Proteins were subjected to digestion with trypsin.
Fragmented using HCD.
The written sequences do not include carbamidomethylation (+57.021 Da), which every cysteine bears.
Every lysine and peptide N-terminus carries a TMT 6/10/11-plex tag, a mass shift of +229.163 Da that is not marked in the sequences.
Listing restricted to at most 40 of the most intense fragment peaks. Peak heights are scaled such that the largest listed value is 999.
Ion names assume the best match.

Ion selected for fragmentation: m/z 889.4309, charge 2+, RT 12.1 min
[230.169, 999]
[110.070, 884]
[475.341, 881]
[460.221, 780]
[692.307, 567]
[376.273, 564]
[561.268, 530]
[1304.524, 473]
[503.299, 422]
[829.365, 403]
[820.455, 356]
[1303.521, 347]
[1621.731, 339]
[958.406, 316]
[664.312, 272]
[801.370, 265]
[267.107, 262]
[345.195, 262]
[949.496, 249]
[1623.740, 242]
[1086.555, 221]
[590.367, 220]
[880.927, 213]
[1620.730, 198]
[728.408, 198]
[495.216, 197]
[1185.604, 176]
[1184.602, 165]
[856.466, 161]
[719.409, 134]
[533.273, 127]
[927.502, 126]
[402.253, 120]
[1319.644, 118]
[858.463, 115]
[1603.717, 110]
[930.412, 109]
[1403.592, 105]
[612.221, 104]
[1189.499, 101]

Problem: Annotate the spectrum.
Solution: 376.273 (y1), 475.341 (y2), 590.367 (y3), 719.409 (y4), 820.455 (y5), 949.496 (y6), 1086.555 (y7), 345.195 (b1), 460.221 (b2), 561.268 (b3), 692.307 (b4), 829.365 (b5), 958.406 (b6), 1303.521 (b9), 533.273 (a3), 664.312 (a4), 801.370 (a5), 930.412 (a6), 267.107 (internal-HE), 110.070 (H immonium), 230.169 (intact tag), 1304.524 (b9 isotope)

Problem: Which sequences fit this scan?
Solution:
- DDTMHETEDVK | 0.99

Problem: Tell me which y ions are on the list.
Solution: y1, y2, y3, y4, y5, y6 and y7.

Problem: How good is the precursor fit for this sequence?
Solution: Against the calculated m/z of 889.4376, the error is -7.5 ppm.

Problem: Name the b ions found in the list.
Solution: b1, b2, b3, b4, b5, b6 and b9.